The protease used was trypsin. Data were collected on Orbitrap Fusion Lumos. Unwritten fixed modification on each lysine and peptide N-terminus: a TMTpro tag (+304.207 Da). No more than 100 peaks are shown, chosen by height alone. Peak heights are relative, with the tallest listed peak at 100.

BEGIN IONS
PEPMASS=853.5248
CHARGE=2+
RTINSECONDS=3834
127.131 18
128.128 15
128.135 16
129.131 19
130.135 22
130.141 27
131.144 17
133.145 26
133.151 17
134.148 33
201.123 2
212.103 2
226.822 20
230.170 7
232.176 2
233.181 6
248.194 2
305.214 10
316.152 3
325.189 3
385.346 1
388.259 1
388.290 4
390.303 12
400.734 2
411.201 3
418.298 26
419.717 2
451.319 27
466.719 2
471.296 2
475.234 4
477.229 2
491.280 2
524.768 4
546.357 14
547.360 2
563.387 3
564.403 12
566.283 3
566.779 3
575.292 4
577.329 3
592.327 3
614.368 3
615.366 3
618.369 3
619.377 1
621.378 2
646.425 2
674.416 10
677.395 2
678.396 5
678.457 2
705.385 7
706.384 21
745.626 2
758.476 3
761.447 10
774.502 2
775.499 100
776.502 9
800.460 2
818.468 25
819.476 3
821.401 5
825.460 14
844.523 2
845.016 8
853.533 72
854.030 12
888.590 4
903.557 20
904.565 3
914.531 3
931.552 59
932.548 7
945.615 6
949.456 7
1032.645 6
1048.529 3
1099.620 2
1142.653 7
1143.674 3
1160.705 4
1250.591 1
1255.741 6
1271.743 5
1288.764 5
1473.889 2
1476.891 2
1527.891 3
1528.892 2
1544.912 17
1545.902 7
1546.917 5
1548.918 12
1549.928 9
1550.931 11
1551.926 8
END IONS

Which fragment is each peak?
tag reporter (127.131) | tag reporter (128.128) | tag reporter (128.135) | tag reporter (129.131) | tag reporter (130.135) | tag reporter (130.141) | tag reporter (131.144) | tag reporter (133.145) | tag reporter (133.151) | tag reporter (134.148) | internal PN (212.103) | whole tag (305.214) | internal IPN (325.189) | a1 (390.303) | b1 (418.298) | y1 (451.319) | b2 (546.357) | b2 isotope (547.360) | y2 (564.403) | a3 (646.425) | b3 (674.416) | y3 (678.457) | y4-NH3 (758.476) | b4 (761.447) | y4 (775.499) | y4 isotope (776.502) | b5-H2O (800.460) | b5 (818.468) | b5 isotope (819.476) | precursor-H2O^2+ (844.523) | precursor-NH3^2+ (845.016) | precursor^2+ (853.533) | precursor^2+ isotope (854.030) | y5 (888.590) | a6 (903.557) | a6 isotope (904.565) | b6-NH3 (914.531) | b6 (931.552) | b6 isotope (932.548) | y6 (945.615) | y7 (1032.645) | b8 (1142.653) | y8-NH3 (1143.674) | y8 (1160.705) | b9 (1255.741) | y9-NH3 (1271.743) | y9 (1288.764)

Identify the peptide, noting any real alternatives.
#1 IQQSGIPNIK - 99%